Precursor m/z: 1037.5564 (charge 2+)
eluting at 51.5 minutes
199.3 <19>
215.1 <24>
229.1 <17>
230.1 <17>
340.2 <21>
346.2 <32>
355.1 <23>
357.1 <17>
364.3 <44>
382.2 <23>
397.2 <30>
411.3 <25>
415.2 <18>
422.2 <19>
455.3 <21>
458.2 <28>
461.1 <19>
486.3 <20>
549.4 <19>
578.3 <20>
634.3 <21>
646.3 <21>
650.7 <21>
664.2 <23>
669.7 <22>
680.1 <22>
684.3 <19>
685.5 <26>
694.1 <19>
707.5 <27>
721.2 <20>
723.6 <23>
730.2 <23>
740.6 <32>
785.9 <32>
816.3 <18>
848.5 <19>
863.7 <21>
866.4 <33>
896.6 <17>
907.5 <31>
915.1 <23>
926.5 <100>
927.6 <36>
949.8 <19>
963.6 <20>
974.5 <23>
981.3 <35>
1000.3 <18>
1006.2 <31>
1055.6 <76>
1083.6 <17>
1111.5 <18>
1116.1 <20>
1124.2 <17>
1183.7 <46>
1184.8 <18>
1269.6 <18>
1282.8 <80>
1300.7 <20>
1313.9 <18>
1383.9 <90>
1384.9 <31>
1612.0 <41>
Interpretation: YSIVDLTVQEPEIEGIIR [confident]
PTMs: none | Elemental formula: C93H152N22O31 | Precursor mass error: -0.5 ppm | Matched intensity: 36% | Bonds covered: 9 of 17 | Measured neutral mass: 2073.098 Da
Fragment ions: 926.5 is y8, 1383.9 is y12, 1282.8 is y11, 1055.6 is y9, 1183.7 is y10, 364.3 is b3, 1612.0 is y14, 927.6 is y8 isotope, 346.2 is b3-H2O, 1384.9 is y12 isotope, 458.2 is y4, 578.3 is b5, 1184.8 is y10 isotope

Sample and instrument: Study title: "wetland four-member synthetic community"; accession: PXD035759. Peptides were produced with trypsin as the protease. Spectra from LTQ Orbitrap Elite, fragmentation method HCD. The fragment scans are low resolution (about ±0.5 m/z).